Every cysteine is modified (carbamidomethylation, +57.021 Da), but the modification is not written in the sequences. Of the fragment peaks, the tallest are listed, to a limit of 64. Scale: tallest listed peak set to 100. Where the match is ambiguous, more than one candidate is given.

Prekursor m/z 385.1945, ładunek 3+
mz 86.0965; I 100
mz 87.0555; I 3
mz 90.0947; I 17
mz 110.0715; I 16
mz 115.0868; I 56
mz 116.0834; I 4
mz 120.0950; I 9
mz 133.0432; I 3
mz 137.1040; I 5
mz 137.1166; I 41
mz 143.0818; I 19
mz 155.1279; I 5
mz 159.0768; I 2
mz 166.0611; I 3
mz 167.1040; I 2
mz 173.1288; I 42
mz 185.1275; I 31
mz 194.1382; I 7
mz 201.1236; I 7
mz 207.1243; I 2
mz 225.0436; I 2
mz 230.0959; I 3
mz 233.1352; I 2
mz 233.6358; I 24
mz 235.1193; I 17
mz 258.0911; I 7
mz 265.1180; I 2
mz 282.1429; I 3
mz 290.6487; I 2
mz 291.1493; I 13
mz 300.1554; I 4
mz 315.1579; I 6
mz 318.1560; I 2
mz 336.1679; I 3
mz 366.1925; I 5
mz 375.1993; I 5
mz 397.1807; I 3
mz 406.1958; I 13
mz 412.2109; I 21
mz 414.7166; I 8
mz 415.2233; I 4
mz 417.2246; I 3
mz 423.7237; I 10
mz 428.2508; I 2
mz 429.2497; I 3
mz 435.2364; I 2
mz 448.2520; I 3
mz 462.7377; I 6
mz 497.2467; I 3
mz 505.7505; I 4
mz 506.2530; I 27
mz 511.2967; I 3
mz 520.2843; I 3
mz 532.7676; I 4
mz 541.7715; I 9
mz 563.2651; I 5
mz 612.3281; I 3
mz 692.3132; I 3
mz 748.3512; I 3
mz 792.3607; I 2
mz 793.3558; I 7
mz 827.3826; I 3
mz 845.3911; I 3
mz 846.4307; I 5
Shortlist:
- AASLTEDR[Label:13C(6)15N(4)]DR[Label:13C(6)15N(4)], probability 99%
Modified residues: a heavy SILAC label on R8 and a heavy SILAC label on R10
Bonds covered: 8 of 9
Protein: Eukaryotic translation initiation factor 4 gamma 1 (EIF4G1, Q04637)
Residues: 1207-1216
Protein's organism: Homo sapiens
Neutral mass: 1152.562 Da
Assignments:
- y1, 185.13
- y2, 300.16
- y3²⁺, 233.64
- y4²⁺, 291.15
- y6²⁺, 406.20
- y7²⁺, 462.74
- y8²⁺, 506.25
- y9²⁺, 541.77
- b2, 143.08
- y2-H2O, 282.14
- y3-H2O, 448.25
- y8-H2O²⁺, 497.25
- y9-H2O²⁺, 532.77
- a2, 115.09
- AS internal, 159.08
- SL-CO internal, 173.13
- SL internal, 201.12
- Imm-L/I, 86.10

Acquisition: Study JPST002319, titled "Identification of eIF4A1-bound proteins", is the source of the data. Organism(s): Homo sapiens. Recorded for this sample: strain: HEK293; material: cells; extract: streptavidin pulldown; silac mix: light naive cells vs heavy SBP-tagged eIF4A1-expressing cells. The peptides result from digestion with trypsin. Acquisition instrument: Q Exactive.